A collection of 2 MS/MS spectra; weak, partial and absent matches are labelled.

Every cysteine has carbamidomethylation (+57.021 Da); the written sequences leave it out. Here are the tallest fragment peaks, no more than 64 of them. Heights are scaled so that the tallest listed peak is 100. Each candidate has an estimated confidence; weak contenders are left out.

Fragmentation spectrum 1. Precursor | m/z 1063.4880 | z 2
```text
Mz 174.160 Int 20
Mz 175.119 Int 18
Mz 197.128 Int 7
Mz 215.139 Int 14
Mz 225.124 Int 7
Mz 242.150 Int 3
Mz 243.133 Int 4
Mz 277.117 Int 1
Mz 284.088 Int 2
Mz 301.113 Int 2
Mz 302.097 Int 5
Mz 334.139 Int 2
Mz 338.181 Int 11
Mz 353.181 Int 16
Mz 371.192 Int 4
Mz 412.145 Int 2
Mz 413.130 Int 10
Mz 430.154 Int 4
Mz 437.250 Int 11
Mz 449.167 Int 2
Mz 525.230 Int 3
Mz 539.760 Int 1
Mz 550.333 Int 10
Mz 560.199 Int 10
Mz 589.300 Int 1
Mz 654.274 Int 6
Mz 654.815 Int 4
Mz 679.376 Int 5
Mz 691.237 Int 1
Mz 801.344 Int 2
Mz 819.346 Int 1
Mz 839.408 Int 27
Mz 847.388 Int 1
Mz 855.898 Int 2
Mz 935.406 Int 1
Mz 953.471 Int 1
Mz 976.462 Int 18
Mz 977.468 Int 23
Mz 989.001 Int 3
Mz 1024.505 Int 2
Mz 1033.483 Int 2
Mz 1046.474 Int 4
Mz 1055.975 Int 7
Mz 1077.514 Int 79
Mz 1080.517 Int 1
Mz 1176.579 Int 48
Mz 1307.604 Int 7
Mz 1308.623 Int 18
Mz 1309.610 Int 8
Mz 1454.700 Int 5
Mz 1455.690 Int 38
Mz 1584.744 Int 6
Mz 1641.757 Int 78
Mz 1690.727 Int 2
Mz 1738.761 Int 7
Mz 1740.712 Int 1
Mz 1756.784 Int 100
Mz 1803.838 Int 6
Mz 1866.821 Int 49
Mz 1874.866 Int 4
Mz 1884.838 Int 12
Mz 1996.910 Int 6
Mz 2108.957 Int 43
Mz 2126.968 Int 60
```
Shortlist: unassigned

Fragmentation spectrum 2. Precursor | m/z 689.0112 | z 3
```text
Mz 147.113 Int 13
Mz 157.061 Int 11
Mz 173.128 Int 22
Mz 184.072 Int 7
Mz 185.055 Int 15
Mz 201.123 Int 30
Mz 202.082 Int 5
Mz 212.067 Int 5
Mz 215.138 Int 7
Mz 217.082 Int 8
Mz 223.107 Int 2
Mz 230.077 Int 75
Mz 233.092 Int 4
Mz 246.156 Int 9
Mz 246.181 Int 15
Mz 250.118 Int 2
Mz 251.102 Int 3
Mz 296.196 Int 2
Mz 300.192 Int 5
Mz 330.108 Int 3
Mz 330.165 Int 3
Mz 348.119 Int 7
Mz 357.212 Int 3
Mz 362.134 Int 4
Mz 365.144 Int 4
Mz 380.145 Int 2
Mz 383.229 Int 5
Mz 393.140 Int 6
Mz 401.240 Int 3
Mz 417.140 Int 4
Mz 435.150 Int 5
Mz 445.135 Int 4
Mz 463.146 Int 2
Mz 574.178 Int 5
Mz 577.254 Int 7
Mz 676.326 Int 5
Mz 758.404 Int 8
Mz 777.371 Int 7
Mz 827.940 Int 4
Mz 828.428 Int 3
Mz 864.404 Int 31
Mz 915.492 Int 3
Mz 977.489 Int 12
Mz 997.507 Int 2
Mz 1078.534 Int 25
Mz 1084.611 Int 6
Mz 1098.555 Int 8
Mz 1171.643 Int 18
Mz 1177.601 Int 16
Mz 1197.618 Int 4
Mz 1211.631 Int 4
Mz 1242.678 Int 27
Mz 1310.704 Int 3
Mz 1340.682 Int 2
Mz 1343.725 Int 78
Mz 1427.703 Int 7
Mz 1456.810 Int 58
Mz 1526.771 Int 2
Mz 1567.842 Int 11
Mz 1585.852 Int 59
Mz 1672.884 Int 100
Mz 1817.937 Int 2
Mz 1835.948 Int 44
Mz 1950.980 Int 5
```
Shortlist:
  NN[+0.9840]YSEITASGLRPTGQEVK (prob. 85%)
  N[+0.9840]NYSEITASGLRPTGQEVK (prob. 15%)
Mods: deamidation on N2
Taxon: Caenorhabditis elegans
Stretches of unproven order: G10-R12, P13-E17
Fragment annotation under the best match:
y1: 147.113
y2: 246.181
y7: 758.404
y10: 1084.611
y11: 1171.643
y12: 1242.678
y13: 1343.725
y14: 1456.810
y15: 1585.852
y16: 1672.884
y17: 1835.948
y18: 1950.980
b2: 230.077
b3: 393.140
y3-H2O: 357.212
y15-H2O: 1567.842
y16-H2O++: 827.940
y16-NH3++: 828.428
y17-H2O: 1817.937
b2-H2O: 212.067
b4-NH3: 463.146
a2: 202.082
a3: 365.144
internal IT: 215.138
internal SE: 217.082
internal YS-CO: 223.107
internal YS-H2O: 233.092
internal YS: 251.102
internal SEI: 330.165
internal YSE-H2O: 362.134
internal YSE: 380.145

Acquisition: The sample was prepared from Caenorhabditis elegans. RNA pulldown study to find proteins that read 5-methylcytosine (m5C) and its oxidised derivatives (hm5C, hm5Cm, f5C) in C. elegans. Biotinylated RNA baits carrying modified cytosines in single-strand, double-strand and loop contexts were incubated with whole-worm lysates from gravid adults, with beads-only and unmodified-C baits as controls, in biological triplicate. Proteolysis: trypsin. The instrument used was Q Exactive. The software merged each recognised isotope cluster into one peak at charge 1.